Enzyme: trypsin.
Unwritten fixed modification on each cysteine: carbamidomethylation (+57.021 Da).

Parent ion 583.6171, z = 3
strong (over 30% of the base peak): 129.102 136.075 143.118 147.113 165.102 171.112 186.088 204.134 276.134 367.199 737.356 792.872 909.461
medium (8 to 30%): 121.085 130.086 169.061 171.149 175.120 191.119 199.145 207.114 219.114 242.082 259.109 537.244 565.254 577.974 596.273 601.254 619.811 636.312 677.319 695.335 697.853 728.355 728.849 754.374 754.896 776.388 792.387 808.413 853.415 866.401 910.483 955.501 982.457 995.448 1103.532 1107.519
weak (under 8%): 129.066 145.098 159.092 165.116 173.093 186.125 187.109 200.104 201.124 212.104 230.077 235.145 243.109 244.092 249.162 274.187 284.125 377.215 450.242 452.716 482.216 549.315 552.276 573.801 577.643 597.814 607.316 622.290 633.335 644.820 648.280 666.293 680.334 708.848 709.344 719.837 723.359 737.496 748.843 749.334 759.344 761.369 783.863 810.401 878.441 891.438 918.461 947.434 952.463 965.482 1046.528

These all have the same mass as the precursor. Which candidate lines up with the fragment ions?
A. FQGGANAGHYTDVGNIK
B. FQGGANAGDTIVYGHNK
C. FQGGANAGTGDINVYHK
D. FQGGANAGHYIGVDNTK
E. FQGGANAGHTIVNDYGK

Choose E, FQGGANAGHTIVNDYGK.

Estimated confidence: 0.99
Fragment annotation: y1 = 147.113; y2 = 204.134; y3 = 367.199; y4 = 482.216; y5 = 596.273; y6 = 695.335; y7 = 808.413; y8 = 909.461; y9 = 1046.528; y10 = 1103.532; y10++ = 552.276; y12++ = 644.820; y13++ = 680.334; y14++ = 708.848; y15++ = 737.356; b2 = 276.134; y1-H2O = 129.102; y1-NH3 = 130.086; y2-H2O = 186.125; y2-NH3 = 187.109; y6-H2O = 677.319; y12-NH3++ = 636.312; y15-H2O++ = 728.355; y15-NH3++ = 728.849; y16-H2O++ = 792.387; b2-NH3 = 259.109; b16-H2O++ = 792.872; internal-GA = 129.066; internal-QG = 186.088; internal-ND = 230.077; internal-QGG = 243.109; imm Y = 136.075; y14++ M+1 = 709.344